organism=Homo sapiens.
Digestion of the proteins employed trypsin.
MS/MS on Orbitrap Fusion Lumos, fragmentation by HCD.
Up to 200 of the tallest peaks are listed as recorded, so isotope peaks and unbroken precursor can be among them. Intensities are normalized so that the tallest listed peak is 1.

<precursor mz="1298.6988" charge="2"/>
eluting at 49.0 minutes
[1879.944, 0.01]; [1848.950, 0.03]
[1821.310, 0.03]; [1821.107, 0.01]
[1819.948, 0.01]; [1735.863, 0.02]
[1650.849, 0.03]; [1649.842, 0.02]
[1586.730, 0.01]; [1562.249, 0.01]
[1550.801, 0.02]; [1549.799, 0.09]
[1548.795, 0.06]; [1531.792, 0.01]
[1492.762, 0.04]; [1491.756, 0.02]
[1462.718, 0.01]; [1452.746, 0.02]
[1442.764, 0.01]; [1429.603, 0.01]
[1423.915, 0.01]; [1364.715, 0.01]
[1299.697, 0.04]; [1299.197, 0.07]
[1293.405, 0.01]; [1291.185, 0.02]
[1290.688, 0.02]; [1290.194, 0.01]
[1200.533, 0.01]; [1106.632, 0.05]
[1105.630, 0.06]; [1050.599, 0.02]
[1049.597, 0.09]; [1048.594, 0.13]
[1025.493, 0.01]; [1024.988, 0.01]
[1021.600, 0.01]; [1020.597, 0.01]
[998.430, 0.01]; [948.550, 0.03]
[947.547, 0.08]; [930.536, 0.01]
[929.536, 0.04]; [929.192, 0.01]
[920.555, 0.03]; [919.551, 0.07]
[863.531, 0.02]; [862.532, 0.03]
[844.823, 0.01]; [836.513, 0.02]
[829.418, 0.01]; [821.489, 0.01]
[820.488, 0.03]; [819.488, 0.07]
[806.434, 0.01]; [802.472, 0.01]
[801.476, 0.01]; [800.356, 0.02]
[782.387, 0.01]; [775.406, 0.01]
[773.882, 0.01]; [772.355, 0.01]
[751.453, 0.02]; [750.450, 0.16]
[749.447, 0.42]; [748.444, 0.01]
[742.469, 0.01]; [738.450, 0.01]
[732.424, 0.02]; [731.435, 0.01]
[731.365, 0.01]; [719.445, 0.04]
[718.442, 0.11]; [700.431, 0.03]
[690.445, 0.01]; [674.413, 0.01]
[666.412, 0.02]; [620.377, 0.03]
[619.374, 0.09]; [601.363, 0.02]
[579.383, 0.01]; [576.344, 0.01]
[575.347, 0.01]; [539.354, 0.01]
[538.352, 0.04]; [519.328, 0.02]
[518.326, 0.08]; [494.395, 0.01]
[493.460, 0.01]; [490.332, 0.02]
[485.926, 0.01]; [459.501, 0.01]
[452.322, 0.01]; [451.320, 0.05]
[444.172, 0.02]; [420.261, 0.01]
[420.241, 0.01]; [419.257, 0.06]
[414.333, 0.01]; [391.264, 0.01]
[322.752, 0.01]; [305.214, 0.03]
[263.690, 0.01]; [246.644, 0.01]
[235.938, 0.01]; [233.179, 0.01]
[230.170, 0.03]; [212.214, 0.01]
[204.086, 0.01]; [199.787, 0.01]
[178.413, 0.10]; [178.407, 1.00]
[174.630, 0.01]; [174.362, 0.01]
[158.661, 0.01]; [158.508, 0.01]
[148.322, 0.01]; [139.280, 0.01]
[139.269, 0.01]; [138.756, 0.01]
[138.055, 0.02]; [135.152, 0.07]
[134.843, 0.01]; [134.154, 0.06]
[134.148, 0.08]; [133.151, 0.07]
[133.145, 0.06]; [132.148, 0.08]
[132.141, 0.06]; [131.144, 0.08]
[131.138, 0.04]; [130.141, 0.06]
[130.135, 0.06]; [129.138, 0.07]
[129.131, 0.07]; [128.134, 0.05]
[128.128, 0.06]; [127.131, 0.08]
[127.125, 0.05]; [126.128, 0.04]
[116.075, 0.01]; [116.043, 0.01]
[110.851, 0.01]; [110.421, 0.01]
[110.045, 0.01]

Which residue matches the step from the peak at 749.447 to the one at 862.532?
Gap: 113.085 | Match: leucine or isoleucine (L/I) | Residue mass: 113.084

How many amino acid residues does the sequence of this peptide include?
Number of residues: 19.

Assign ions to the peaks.
451.320  y1+ +K[TMTpro]
538.352  y2+ +S
749.447  y4+ +PN
862.532  y5+ +L
919.551  y6+ +G
1105.630  y7+ +W
1364.715  y10+ +SGD
1548.795  y12+ +PS
1649.842  y13+ +T
419.257  b1+ +[TMTpro]-N
518.326  b2+ +V
619.374  b3+ +T
718.442  b4+ +V
819.488  b5+ +T
947.547  b6+ +Q
1048.594  b7+ +T
1491.756  b12+
731.435  y4-H2O+
732.424  y4-NH3+
601.363  b3-H2O+
700.431  b4-H2O+
801.476  b5-H2O+
929.536  b6-H2O+
391.264  a1+
490.332  a2+
690.445  a4+
1020.597  a7+
1290.194  prec-NH3++
444.172  int(PSSGD)
305.214  whole tag
126.128  reporter
127.125  reporter
127.131  reporter
128.128  reporter
128.134  reporter
129.131  reporter
129.138  reporter
130.135  reporter
130.141  reporter
131.138  reporter
131.144  reporter
132.141  reporter
132.148  reporter
133.145  reporter
133.151  reporter
134.148  reporter
134.154  reporter
135.152  reporter
420.261  b1+ isotope
452.322  y1+ isotope
519.328  b2+ isotope
539.354  y2+ isotope
620.377  b3+ isotope
719.445  b4+ isotope
750.450  y4+ isotope
751.453  y4+ 2nd isotope
820.488  b5+ isotope
821.489  b5+ 2nd isotope
863.531  y5+ isotope
920.555  y6+ isotope
930.536  b6-H2O+ isotope
948.550  b6+ isotope
1021.600  a7+ isotope
1049.597  b7+ isotope
1050.599  b7+ 2nd isotope
1106.632  y7+ isotope
1290.688  prec-NH3++ isotope
1291.185  prec-NH3++ 2nd isotope
1492.762  b12+ isotope
1549.799  y12+ isotope
1550.801  y12+ 2nd isotope
1650.849  y13+ isotope

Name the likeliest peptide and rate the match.
[TMTpro]-NVTVTQTPSSGDWGLPNSK[TMTpro], confident

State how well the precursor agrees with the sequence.
A theoretical m/z of 1298.6968 puts the error at +1.6 ppm.

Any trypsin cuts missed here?
Missed cleavages: none.